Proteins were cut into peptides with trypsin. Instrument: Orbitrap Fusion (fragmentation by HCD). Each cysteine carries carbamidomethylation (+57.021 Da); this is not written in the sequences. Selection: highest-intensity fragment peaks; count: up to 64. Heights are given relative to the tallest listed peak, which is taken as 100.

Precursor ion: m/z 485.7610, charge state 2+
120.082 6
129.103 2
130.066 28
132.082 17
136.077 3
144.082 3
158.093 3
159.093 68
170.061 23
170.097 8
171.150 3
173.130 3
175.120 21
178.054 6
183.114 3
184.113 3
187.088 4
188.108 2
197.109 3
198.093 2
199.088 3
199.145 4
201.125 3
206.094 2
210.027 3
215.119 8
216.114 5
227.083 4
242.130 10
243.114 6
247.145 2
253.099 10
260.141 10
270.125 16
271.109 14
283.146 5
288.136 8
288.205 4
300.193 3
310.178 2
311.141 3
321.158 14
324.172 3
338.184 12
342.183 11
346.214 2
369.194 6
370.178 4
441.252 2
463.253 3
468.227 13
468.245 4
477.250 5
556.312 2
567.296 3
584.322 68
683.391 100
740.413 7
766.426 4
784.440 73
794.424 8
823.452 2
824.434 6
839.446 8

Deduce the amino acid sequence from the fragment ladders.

For precursor m/z 485.7610 and charge 2+: neutral mass 969.507 Da.

The y series is read from the C-terminus and starts from water plus a proton (19.018):
y1 175.120: +156.102 = R
y2 338.184: +163.064 = Y
y4 584.322: +246.138 = possibly F + V
y5 683.391: +99.069 = V
y6 784.440: +101.049 = T
MH+ exceeds the last y ion by 186.07, corresponding to W

So far the sequence reads WTV[246.138]YR, with masses in place of the unread parts.

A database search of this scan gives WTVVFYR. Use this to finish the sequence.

VF accounts for the 246.138 gap (calc. 246.137).
The whole peptide comes to 969.507 Da, against 969.507 measured.

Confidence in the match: 99%
Matched peaks:
683.391: y5
784.440: y6
584.322: y4
159.093: imm(W)
175.120: y1
270.125: b2-H2O
321.158: y2-NH3
468.227: y3-NH3
338.184: y2
260.141: a2
288.136: b2
120.082: imm(F)
369.194: b3-H2O
477.250: prec-NH3^2+
283.146: int(FY-CO)
766.426: y6-H2O
199.145: int(VV)
183.114: int(TV-H2O)
158.093: y1-NH3
136.077: imm(Y)
171.150: int(VV-CO)
311.141: int(FY)
201.125: int(TV)
567.296: y4-NH3
300.193: int(TVV)
173.130: int(TV-CO)
346.214: int(VVF)
247.145: int(VF)